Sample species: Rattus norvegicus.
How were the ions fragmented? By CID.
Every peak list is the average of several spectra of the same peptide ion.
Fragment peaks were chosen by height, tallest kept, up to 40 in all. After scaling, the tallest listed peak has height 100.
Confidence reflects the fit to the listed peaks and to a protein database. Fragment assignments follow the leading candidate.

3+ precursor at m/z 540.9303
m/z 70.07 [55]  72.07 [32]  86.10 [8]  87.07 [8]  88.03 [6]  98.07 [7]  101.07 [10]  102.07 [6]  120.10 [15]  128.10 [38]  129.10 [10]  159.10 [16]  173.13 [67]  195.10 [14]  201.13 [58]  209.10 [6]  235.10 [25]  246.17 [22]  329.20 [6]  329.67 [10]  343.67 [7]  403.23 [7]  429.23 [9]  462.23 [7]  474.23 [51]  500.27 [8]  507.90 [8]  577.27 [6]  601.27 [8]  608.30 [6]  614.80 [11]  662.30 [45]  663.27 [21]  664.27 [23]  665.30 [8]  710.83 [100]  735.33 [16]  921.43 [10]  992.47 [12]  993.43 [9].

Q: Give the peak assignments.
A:
y2	246.17
y4	462.23
y5	577.27
y6	664.27
y7	735.33
y8	921.43
y9	992.47
y12^2	662.30
y13^2	710.83
y13^3	474.23
b12-H2O^2	614.80
a2	173.13
internal PPPH	429.23
internal PPPHA	500.27
imm. P	70.07

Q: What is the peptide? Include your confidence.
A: VTPPPHAWASDSEAR - high